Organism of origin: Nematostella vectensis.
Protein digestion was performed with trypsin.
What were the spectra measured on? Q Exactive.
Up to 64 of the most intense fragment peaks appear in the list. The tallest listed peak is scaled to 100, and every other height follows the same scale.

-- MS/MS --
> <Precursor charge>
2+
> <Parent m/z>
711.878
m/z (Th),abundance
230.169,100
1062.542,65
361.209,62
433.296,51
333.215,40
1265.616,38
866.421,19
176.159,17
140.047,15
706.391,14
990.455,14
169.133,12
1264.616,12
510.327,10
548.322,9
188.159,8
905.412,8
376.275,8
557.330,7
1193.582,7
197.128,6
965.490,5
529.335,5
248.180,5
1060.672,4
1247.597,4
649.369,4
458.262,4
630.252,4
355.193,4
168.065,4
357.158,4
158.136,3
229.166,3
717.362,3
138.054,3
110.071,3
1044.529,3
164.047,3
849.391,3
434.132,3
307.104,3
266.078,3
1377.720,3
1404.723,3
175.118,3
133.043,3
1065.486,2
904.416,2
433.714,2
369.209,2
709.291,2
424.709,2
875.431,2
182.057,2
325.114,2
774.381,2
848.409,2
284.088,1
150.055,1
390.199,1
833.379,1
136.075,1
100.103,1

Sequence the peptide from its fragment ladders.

The precursor appears at m/z 711.878 with charge 2+; its neutral mass is 1421.741 Da.

y ions: C-terminus first, starting mass water plus a proton (19.018):
y1 376.275: +357.257 = K(+229.16)
y2 433.296: +57.021 = G
y3 548.322: +115.026 = D
y4 649.369: +101.047 = T
y5 706.391: +57.022 = G
y6 866.421: +160.030 = C(+57.02)
y7 965.490: +99.069 = V
y8 1062.542: +97.052 = P
From the last y ion to the intact peptide (MH+): 360.21 = M with the terminal +229.16

b ladder, starting at 1.007 for a proton, read from the N-terminus:
b1 361.209: +360.202 = M with the terminal +229.16
b2 458.262: +97.053 = P
b3 557.330: +99.068 = V
b4 717.362: +160.032 = C(+57.02)
b5 774.381: +57.019 = G
b6 875.431: +101.050 = T
b7 990.455: +115.024 = D
Between the last b ion and the whole peptide (MH+ - H2O): 414.28 = possibly G + K(+229.16) (order not shown)

Peptide matched to the spectrum: (+229.16)-MPVC(+57.02)GTDGK(+229.16), computed mass 1421.741 Da.

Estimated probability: 99%
Assignments: C(cam) immonium = 133.04, int. PV-CO = 169.13, int. PV = 197.13, cleaved tag = 230.17, a1+ = 333.22, int. PVC(+57.02) = 357.16, b1+ = 361.21, y1+ = 376.28, y6-H2O++ = 424.71, y2+ = 433.30, y6++ = 433.71, int. C(+57.02)GTD = 434.13, b2+ = 458.26, a3+ = 529.34, y3+ = 548.32, b3+ = 557.33, int. PVC(+57.02)GTD = 630.25, y4+ = 649.37, y5+ = 706.39, b4+ = 717.36, b5+ = 774.38, y6-H2O+ = 848.41, y6-NH3+ = 849.39, y6+ = 866.42, b6+ = 875.43, y7+ = 965.49, b7+ = 990.46, y8-H2O+ = 1044.53, y8+ = 1062.54